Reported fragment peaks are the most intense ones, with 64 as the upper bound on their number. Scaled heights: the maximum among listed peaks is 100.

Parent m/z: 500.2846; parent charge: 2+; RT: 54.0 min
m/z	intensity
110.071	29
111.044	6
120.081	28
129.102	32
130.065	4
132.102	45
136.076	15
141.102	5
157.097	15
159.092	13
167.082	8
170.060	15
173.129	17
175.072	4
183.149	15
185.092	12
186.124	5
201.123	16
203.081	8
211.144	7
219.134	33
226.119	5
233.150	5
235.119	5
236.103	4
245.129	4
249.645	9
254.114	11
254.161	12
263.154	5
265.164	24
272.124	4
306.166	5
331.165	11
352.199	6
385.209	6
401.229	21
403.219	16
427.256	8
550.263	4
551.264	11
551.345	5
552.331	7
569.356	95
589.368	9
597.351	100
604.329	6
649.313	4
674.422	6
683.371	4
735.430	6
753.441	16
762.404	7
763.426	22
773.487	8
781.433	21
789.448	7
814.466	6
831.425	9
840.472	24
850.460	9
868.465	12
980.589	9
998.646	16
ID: RPFPVPSSL
Match confidence: 0.99
Mods: none
Molecular formula: C47H74N12O12
Monoisotopic mass: 998.5549 Da
Precursor mass error: -0.3 ppm
Explained intensity: 55%
Cleavages seen: 7 of 8
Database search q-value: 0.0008
Observed mass: 998.555 Da
Peak assignments:
b5: 597.351
a5: 569.356
y1: 132.102
y2: 219.134
imm F: 120.081
a8: 840.472
b7-H2O: 763.426
b7: 781.433
b3: 401.229
y2-H2O: 201.123
y4: 403.219
a7: 753.441
b2: 254.161
b8: 868.465
internal-PSS-H2O: 254.114
b4++: 249.645
b8-H2O: 850.460
y4-H2O: 385.209
y3: 306.166
internal-PSS: 272.124

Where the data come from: Taxon: Homo sapiens. Recorded for this sample: material: lung tumor tissue; clinical group: non-small cell lung carcinoma; extract: MHC class I immunoprecipitation (W6/32), eluted peptides. No protease digestion was performed before the peptides were measured. Mass spectrometer: orbitrap.